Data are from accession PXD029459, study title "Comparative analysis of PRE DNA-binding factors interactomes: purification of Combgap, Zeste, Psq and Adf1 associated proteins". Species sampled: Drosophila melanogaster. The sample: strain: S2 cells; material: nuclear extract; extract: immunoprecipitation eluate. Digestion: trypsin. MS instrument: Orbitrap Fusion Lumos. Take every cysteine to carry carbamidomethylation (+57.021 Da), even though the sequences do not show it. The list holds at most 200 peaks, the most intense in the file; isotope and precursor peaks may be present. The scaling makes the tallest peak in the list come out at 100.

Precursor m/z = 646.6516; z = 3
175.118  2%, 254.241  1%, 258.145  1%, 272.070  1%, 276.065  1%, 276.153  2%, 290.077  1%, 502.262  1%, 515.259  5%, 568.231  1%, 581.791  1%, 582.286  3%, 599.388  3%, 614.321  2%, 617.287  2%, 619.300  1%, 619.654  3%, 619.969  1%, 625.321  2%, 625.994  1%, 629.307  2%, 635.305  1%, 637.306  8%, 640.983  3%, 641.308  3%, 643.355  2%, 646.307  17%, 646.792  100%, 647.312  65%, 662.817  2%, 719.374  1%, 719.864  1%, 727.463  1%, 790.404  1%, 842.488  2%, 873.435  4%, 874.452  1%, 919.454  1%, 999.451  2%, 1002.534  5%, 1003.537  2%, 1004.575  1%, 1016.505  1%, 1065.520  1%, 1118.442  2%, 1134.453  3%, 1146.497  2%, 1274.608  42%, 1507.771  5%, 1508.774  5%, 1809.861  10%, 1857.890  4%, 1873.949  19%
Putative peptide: KNEEITGTFQM[+15.9949]KPNER (0.90)
Modifications: oxidation on M11 | Elemental formula: C81H132N24O29S | Precursor mass error: +0.9 ppm | Matched intensity: 10% | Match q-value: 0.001
Assigned peaks: y1 175.118 | y4 515.259 | b5 614.321 | prec-CH4SO(3+) 625.321 | prec-NH3(3+) 640.983 | y5 643.355 | y11(2+) 662.817 | y12(2+) 719.374 | y6 790.404 | b8 873.435 | y8 1065.520 | y15 1809.861